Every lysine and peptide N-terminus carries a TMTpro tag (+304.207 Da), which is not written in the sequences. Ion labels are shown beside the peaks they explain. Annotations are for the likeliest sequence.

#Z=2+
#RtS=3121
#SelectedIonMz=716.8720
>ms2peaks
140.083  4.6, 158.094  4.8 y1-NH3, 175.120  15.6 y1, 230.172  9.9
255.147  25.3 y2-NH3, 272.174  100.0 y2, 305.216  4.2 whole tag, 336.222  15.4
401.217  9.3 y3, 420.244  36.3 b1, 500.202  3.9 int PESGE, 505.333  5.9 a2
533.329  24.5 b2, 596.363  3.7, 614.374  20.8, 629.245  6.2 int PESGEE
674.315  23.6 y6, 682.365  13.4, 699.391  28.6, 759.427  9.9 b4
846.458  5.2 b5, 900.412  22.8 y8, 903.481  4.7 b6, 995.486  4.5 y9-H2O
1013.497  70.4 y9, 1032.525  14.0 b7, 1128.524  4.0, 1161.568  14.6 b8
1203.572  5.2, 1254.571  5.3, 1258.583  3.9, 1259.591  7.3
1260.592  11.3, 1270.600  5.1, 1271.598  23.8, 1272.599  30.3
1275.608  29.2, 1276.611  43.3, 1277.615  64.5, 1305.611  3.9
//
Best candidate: DLPESGEEPR (0.99)
Calculated mass: 1431.7166 Da
Precursor error: +8.9 ppm
Intensity explained: 55%
Backbone bonds with an ion: 8 of 9
Protein: Ran-binding protein 3 (Ranbp3, A0A3B2WCL5)
Organism: Mus musculus
Measured neutral mass: 1431.729 Da

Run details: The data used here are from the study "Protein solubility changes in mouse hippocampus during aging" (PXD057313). Source species: Mus musculus. The study examines how protein solubility changes in the mouse hippocampus during aging, profiling soluble and insoluble protein fractions. Samples from different ages and fractions were labelled with 18-plex TMT, pooled, and fractionated by basic pH reverse phase chromatography, so each run holds all conditions. Recorded for this sample: run type: fraction series; material: hippocampus; fraction: 7. Protein cleavage by trypsin. Instrument = Orbitrap Exploris 480; fragmentation = HCD.